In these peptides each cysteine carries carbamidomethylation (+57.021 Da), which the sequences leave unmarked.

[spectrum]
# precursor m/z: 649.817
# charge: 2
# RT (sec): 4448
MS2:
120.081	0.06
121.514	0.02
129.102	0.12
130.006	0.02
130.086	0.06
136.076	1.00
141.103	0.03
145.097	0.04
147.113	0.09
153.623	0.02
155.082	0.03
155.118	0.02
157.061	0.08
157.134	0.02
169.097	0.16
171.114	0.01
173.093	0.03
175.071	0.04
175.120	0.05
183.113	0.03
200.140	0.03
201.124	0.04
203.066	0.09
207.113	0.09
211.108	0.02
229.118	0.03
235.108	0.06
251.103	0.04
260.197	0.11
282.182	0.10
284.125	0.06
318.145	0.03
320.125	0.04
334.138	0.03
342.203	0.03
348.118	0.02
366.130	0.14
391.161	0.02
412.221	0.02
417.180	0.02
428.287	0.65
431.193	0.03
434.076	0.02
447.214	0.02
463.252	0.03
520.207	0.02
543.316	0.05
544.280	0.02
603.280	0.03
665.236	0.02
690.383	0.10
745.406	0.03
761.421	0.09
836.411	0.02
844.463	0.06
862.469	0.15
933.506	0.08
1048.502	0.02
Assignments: 120.08 (F immonium) | 129.10 (y1-H2O) | 130.09 (y1-NH3) | 136.08 (Y immonium) | 141.10 (int. PA-CO) | 145.10 (int. AT-CO) | 147.11 (y1) | 155.08 (int. AT-H2O) | 169.10 (int. PA) | 173.09 (int. AT) | 175.07 (a2) | 203.07 (b2) | 207.11 (int. YA-CO) | 235.11 (int. YA) | 260.20 (y2) | 282.18 (int. PAI) | 284.13 (int. DPA) | 334.14 (int. AFD) | 348.12 (b3-H2O) | 366.13 (b3) | 428.29 (y4) | 431.19 (int. AFDP) | 520.21 (b5-H2O) | 543.32 (y5) | 690.38 (y6) | 761.42 (y7) | 844.46 (y8-H2O) | 862.47 (y8) | 933.51 (y9)
Top candidate: SDYATAFDPAIK, 99%
Monoisotopic mass: 1297.6190 Da; Share of listed intensity explained: 82%; Backbone bonds with an ion: 9 of 11; Measured neutral mass: 1297.619 Da; Order not shown by the fragments: S1-D2, P9-A10

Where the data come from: Experimental condition: organism: Clostridium kluyveri-dominated enrichment culture; material: cell pellet; medium: mineral medium. Peptides were generated by digestion with trypsin. The fragmentation method was HCD, and the measurements were made on Q Exactive.